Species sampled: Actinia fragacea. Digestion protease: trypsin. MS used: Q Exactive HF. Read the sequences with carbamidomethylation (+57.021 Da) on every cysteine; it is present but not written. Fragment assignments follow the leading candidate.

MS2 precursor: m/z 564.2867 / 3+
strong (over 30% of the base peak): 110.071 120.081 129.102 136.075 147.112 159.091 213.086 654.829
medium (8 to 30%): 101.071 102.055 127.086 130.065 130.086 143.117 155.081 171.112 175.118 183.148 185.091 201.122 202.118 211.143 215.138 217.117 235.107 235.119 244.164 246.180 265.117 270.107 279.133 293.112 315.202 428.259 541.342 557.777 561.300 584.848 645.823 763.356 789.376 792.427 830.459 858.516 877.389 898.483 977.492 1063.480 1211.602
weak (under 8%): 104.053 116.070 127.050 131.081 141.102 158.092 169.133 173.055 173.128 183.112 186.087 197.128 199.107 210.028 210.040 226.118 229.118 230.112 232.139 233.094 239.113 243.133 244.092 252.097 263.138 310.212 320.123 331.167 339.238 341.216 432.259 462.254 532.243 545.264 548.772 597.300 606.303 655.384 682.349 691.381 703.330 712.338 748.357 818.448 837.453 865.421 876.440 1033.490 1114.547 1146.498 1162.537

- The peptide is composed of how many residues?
  The peptide is 15 residues long.

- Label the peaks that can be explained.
  - immonium E, 102.055
- immonium H, 110.071
- y1-18, 129.102
- y1-17, 130.086
- a2, 143.117
- y1, 147.112
- immonium W, 159.091
- b2, 171.112
- y2, 246.180
- internal-GPD, 270.107
- y3, 432.259
- y9-18^2+, 548.772
- y9^2+, 557.777
- y4, 561.300
- y10-18^2+, 597.300
- y10^2+, 606.303
- y11-18^2+, 645.823
- y11^2+, 654.829
- y12-18^2+, 703.330
- y12^2+, 712.338
- y6, 763.356
- y14^2+, 789.376
- y7, 876.440
- y8, 977.492
- y9, 1114.547
- y10, 1211.602

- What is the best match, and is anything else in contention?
  IGPDPPHTLSDEWVK
Est. probability: 99%

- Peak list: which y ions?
  y1, y2, y3, y4, y6, y7, y8, y9, y10, y11, y12 and y14.

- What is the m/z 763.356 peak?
  Ion: y6. m/z: 763.356. Corresponds to the last 6 residues (SDEWVK), charge 1+.

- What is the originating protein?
  Cytochrome c oxidase subunit 4 isoform 1, mitochondrial-like (LOC116297861, A0A6P8I3G1, Actinia tenebrosa), residues 104 to 118.

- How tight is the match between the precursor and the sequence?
  The m/z calculates to 564.2860, so the error is +1.2 ppm.